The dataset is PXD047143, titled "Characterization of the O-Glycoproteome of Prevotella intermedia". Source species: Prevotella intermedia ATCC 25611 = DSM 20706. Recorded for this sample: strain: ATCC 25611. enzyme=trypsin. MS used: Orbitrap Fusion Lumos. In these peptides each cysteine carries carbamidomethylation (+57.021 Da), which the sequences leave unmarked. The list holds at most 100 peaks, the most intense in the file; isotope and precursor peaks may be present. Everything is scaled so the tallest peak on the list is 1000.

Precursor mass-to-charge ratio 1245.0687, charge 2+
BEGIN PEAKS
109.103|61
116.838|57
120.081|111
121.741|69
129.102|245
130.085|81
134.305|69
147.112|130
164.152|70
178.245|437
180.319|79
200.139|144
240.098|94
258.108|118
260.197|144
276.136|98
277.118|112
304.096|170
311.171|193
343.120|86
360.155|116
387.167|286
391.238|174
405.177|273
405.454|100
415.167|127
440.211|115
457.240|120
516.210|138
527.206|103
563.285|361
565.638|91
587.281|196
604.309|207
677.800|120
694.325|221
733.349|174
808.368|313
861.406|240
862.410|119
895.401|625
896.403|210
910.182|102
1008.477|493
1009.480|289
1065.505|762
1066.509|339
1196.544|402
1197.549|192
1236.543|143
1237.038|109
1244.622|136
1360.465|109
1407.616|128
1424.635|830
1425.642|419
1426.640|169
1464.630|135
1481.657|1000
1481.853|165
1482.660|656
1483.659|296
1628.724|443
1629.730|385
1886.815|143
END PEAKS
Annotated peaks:
m/z 147.112: y1
m/z 260.197: y2
m/z 391.238: y3
m/z 563.285: y5
m/z 694.325: y6
m/z 808.368: y7
m/z 895.401: y8
m/z 1196.544: y11
m/z 1628.724: y15
m/z 200.139: b2
m/z 457.240: b4
m/z 604.309: b5
m/z 733.349: b6
m/z 861.406: b7
m/z 1008.477: b8
m/z 1065.505: b9
m/z 1424.635: b12
m/z 1481.657: b13
m/z 129.102: y1-H2O
m/z 130.085: y1-NH3
m/z 311.171: b3-H2O
m/z 440.211: b4-NH3
m/z 587.281: b5-NH3
m/z 1407.616: b12-NH3
m/z 1464.630: b13-NH3
m/z 1236.543: precursor-NH3(2+)
m/z 240.098: EQ-H2O internal
m/z 258.108: EQ internal
m/z 276.136: QF internal
m/z 277.118: FE internal
m/z 304.096: MGD internal
m/z 387.167: EQF-H2O internal
m/z 405.177: EQF internal
m/z 120.081: F immonium
m/z 862.410: b7 isotope
m/z 896.403: y8 isotope
m/z 1009.480: b8 isotope
m/z 1066.509: b9 isotope
m/z 1197.549: y11 isotope
m/z 1237.038: precursor-NH3(2+) isotope
m/z 1425.642: b12 isotope
m/z 1426.640: b12 2nd isotope
m/z 1482.660: b13 isotope
m/z 1483.659: b13 2nd isotope
m/z 1629.730: y15 isotope
Ranked matches:
1) AKEQFEQFGPMMGLSNMGDMIK (confidence 99%)
Explained intensity: 84% | Bond coverage: 17 of 21 | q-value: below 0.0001 | Precursor neutral mass: 2488.123 Da